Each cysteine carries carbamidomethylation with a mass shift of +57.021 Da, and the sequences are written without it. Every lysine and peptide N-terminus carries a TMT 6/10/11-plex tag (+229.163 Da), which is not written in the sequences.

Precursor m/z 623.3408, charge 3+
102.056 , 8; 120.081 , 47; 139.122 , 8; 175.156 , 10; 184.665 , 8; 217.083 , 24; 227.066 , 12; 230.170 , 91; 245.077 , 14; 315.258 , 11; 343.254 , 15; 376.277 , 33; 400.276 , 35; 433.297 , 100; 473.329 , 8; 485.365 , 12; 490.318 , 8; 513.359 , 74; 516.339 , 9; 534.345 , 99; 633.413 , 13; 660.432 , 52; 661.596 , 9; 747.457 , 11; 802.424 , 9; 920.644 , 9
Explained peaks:
y1	376.277
y2	433.297
y3	534.345
y4	633.413
b1	343.254
b2	400.276
b3	513.359
b4	660.432
b5	747.457
y3-H2O	516.339
a1	315.258
a3	485.365
internal SE	217.083
internal ED-H2O	227.066
internal ED	245.077
Imm-E	102.056
Imm-F	120.081
tag ion	230.170
Peptide: IGIFSEDEDVTGK (confidence 90%)
Modified residues: only the fixed ones
Monoisotopic mass: 1866.9981 Da
Explained intensity: 90%
Bonds covered: 9 of 12
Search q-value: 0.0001
From protein: Calcium-transporting ATPase (atp2a1l, A0A2R8RK22)
Taxon: Danio rerio
Neutral mass: 1867.001 Da
Order not shown by the fragments: E6-D9

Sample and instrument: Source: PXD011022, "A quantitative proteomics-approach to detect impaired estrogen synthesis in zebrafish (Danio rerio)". Biological source: Danio rerio. Sample details: material: liver; time: 21 days exposure. The protease here was trypsin. Instrument of acquisition: Q Exactive.